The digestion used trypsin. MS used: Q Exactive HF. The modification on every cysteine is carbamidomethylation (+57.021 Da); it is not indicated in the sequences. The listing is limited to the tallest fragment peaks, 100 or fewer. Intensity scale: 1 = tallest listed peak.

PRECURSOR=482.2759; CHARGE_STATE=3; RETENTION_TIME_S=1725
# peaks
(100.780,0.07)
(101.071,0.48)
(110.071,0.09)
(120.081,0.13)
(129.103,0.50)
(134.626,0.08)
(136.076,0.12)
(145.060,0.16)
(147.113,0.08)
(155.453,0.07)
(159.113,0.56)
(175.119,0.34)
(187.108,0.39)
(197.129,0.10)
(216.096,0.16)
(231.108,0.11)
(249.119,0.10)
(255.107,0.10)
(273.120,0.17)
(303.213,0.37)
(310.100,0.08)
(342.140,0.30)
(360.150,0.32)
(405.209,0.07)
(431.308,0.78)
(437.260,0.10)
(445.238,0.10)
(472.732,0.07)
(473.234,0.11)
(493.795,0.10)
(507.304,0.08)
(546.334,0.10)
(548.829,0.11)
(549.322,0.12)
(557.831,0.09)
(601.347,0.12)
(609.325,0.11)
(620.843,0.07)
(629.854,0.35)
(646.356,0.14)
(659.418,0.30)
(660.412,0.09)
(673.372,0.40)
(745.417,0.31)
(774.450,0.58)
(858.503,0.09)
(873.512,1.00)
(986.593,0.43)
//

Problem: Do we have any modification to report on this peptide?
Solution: The answer is no.

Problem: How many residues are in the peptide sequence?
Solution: The peptide has 13 residues.

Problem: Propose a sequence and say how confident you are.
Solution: VSGSQIVDIDKRK (almost certain, 99%)

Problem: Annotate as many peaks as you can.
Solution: 101.071 = imm Q, 129.103 = y1-H2O, 145.060 = int. SG, 147.113 = y1, 159.113 = a2, 187.108 = b2, 216.096 = int. SQ, 255.107 = int. GSQ-H2O, 273.120 = int. GSQ, 303.213 = y2, 360.150 = int. SGSQ, 431.308 = y3, 437.260 = y7²⁺, 546.334 = y4, 548.829 = y9-H2O²⁺, 549.322 = y9-NH3²⁺, 557.831 = y9²⁺, 601.347 = y10²⁺, 629.854 = y11²⁺, 659.418 = y5, 673.372 = y12²⁺, 774.450 = y6, 873.512 = y7, 986.593 = y8

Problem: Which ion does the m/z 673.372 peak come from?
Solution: The peak at m/z 673.372 is the ion y12²⁺, which here means the last 12 residues (SGSQIVDIDKRK), charge 2+.

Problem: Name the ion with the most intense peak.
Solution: m/z 873.512 = y7; the last 7 residues (VDIDKRK), charge 1+.